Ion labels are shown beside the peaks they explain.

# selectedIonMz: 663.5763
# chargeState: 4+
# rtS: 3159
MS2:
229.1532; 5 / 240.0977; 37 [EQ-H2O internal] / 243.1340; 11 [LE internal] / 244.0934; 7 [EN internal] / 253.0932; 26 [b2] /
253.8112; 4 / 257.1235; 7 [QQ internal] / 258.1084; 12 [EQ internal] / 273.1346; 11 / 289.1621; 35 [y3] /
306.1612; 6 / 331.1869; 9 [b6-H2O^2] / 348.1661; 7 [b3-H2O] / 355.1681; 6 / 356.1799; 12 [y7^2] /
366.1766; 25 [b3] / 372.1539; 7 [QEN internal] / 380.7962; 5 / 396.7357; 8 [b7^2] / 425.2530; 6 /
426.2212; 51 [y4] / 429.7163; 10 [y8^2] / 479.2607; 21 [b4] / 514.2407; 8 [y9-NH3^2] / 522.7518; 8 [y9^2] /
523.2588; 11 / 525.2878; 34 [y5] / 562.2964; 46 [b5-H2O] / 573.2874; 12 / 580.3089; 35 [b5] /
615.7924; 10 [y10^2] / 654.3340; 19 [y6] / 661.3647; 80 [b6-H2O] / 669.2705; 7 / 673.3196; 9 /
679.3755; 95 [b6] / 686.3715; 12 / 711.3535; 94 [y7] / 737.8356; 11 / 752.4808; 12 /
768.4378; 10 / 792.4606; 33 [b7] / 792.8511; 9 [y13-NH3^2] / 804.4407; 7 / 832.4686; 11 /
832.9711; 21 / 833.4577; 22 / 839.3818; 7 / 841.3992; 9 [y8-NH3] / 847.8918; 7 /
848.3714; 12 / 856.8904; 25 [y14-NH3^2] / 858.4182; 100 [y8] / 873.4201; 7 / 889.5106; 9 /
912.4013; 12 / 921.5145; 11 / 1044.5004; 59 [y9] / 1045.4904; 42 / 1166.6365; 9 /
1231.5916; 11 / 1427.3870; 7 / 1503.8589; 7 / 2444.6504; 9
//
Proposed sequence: HDIITVLEQQENWWFGEVHGGR at M+1
ID confidence: 0.90
Intensity explained: 74%
Bond coverage: 14 of 21
Measured neutral mass: 2650.276 Da (M+1 peak)
Residues the ladder does not order: H1-D2, E8-N12, G20-R22

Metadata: This sample is of Homo sapiens origin. Sample conditions: run type: fraction series; strain: Hep3B; material: cells; health: hepatocellular carcinoma; method: Q Exactive, data-dependent LC-MS/MS; fraction: fraction 13. Fragmentation was done with HCD.